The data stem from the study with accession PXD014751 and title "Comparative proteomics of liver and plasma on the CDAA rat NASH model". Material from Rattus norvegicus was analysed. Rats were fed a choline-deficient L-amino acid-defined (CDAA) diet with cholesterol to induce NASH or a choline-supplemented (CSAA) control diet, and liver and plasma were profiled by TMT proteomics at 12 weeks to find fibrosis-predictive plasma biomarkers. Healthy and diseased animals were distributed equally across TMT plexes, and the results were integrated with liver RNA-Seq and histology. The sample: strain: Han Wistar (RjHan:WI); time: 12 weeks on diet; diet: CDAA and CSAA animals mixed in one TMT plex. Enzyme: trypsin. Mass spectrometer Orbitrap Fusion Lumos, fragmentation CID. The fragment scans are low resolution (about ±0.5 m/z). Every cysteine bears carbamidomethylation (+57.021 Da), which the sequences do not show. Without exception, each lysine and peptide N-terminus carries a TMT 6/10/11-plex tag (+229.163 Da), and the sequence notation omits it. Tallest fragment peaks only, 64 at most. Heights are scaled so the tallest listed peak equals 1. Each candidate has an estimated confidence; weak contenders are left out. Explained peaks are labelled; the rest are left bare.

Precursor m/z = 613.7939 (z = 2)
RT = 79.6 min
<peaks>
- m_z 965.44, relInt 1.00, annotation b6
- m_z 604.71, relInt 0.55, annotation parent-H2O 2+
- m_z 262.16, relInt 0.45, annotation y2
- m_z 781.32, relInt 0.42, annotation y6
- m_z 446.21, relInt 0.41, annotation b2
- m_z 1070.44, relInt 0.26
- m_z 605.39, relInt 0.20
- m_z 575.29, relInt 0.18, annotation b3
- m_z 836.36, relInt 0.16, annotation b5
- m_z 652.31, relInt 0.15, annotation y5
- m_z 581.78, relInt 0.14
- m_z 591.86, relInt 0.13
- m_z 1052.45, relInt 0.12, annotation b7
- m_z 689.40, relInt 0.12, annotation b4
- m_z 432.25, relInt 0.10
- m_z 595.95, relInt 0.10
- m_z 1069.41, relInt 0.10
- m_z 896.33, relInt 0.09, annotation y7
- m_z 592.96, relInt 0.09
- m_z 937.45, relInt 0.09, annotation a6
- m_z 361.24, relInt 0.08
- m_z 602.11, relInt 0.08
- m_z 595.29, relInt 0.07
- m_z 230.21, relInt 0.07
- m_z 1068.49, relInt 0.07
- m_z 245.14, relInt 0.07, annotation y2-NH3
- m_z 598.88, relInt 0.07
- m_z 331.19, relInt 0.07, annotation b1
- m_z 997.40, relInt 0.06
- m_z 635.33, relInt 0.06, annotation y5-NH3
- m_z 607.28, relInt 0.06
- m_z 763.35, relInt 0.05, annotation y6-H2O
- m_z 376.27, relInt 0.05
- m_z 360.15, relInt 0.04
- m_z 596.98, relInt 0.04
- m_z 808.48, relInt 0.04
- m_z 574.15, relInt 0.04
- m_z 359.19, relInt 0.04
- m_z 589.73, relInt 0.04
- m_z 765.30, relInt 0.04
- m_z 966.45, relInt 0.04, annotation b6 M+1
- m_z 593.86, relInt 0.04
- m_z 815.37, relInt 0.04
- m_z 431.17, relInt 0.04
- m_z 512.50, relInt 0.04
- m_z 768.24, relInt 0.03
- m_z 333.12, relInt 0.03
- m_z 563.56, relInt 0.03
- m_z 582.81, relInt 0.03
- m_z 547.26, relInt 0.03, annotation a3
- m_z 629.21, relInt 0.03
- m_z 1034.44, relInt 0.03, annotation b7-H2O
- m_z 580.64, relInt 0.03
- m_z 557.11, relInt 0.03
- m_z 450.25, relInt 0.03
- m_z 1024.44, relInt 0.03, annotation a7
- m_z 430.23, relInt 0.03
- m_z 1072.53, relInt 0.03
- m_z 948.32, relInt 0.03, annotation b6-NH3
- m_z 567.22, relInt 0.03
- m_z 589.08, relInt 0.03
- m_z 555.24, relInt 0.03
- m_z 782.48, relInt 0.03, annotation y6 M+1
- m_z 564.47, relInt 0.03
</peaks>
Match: TDENFESR (0.99)
Formula: C48[13C]4H80N13[15N]O20 | Monoisotopic mass: 1225.5778 Da | Precursor mass error: -3.7 ppm | Backbone bonds with an ion: 7 of 7 | Observed mass: 1225.573 Da | Cleavage: one end was not made by the enzyme